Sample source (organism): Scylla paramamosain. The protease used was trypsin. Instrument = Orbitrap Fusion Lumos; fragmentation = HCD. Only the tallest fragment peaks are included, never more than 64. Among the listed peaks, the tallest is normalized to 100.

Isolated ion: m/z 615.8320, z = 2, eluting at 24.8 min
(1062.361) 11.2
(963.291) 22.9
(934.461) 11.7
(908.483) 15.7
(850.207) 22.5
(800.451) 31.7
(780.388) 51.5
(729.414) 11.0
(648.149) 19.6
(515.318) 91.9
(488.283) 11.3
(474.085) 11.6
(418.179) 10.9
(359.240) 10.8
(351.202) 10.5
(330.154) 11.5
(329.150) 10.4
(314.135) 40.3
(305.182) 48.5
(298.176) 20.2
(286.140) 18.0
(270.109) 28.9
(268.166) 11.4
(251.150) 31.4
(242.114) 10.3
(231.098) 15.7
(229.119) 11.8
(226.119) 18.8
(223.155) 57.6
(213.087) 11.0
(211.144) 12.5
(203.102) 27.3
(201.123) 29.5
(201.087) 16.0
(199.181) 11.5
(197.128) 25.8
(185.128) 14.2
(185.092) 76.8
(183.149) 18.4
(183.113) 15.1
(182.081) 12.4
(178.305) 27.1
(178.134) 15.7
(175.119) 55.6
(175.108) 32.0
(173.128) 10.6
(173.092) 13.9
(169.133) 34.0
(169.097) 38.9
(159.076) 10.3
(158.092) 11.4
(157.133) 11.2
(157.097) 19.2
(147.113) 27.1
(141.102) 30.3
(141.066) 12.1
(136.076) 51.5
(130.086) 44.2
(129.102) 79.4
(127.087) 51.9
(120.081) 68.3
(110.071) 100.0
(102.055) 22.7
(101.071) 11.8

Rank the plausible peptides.
TTEVADVPISAK (99%)

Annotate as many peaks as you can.
102.06: imm E, 129.10: y1-H2O+, 130.09: y1-NH3+, 147.11: y1+, 175.11: a2+, 185.09: b2-H2O+, 201.12: y2-NH3+, 203.10: b2+, 286.14: int(VAD), 298.18: int(PIS), 305.18: y3+, 314.14: b3-H2O+, 515.32: y5+, 729.41: y7+, 800.45: y8+

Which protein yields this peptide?
Hemocyanin subunit 1 (A0A0U1ZVT9), residues 463 to 474.

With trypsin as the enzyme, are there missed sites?
None were missed.